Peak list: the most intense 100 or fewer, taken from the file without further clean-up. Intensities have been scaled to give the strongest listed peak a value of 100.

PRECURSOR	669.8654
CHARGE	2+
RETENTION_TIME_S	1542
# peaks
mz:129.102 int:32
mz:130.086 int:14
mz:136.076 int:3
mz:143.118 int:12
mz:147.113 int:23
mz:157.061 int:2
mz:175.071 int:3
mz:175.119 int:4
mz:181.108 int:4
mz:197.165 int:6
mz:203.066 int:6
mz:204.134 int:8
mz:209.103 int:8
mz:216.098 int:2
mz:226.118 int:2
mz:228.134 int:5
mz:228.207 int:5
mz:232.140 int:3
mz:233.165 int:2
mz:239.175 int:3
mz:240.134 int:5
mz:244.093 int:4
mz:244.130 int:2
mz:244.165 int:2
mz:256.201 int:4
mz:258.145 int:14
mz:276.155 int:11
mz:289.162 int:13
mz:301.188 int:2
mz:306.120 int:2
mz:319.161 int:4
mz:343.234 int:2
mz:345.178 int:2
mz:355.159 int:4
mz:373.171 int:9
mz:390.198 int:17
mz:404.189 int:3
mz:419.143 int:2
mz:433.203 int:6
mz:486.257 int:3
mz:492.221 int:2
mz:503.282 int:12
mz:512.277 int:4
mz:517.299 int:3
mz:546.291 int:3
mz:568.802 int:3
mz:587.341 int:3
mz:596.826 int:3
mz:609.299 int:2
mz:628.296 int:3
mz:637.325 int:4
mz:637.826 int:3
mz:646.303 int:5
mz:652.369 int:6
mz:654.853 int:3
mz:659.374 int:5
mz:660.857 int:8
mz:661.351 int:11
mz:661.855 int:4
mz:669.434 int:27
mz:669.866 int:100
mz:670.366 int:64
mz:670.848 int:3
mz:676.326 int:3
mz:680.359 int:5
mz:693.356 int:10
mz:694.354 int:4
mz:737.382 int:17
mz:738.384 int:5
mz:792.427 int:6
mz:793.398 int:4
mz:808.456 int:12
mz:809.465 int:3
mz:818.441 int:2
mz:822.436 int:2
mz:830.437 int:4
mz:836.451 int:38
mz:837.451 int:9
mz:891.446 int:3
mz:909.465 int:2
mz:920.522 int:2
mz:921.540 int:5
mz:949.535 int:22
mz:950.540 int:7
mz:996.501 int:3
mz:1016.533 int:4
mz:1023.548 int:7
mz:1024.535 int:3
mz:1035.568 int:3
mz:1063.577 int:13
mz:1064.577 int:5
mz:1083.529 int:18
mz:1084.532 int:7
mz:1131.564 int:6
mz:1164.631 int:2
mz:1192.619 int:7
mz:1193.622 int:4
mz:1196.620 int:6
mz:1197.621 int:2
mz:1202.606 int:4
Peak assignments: y1 +K at 147.113; y2 +E at 276.155; y3 +N at 390.198; y4 +L at 503.282; y6 +GV at 659.374; y7 +Y at 822.436; y8 +S at 909.465; y9 +S at 996.501; y10 +S at 1083.529; y11 +I at 1196.620; b2 +K[Methyl]I at 256.201; b3 +S at 343.234; b5 +SS at 517.299; b6 +Y at 680.359; b7 +G at 737.382; b8 +V at 836.451; b9 +L at 949.535; b10 +N at 1063.577; b11 +E at 1192.619; y1-H2O at 129.102; y1-NH3 at 130.086; y2-H2O at 258.145; y3-NH3 at 373.171; y4-NH3 at 486.257; b2-NH3 at 239.175; b8-H2O at 818.441; a2 at 228.207; a6 at 652.369; a8 at 808.456; a9 at 921.540; a11 at 1164.631; parent-H2O²⁺ at 660.857; parent-NH3²⁺ at 661.351; parent²⁺ at 669.866; internal SS-H2O at 157.061; internal SS at 175.071; internal NE-CO at 216.098; internal LN at 228.134; internal NE at 244.093; imm(Y) at 136.076; parent-NH3²⁺ M+1 at 661.855; parent²⁺ M+1 at 670.366; b7 M+1 at 738.384; a8 M+1 at 809.465; b8 M+1 at 837.451; b9 M+1 at 950.540; b10 M+1 at 1064.577; y10 M+1 at 1084.532; b11 M+1 at 1193.622; y11 M+1 at 1197.621
First choice: K[Methyl]ISSSYGVLNEK
Conf.: 0.90
Monoisotopic mass: 1337.7191 Da; Intensity explained: 71%; Backbone bonds with an ion: 11 of 11; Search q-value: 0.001; Observed mass: 1337.716 Da

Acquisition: Conditions of this sample: organism: Metallosphaera javensis and Candidatus Micrarchaeota ARM-1; material: whole cells; treatment: co-culture with symbiont ARM-1. Digested with trypsin. The peptide ions were fragmented by HCD; the mass spectrometer was Orbitrap Exploris 480.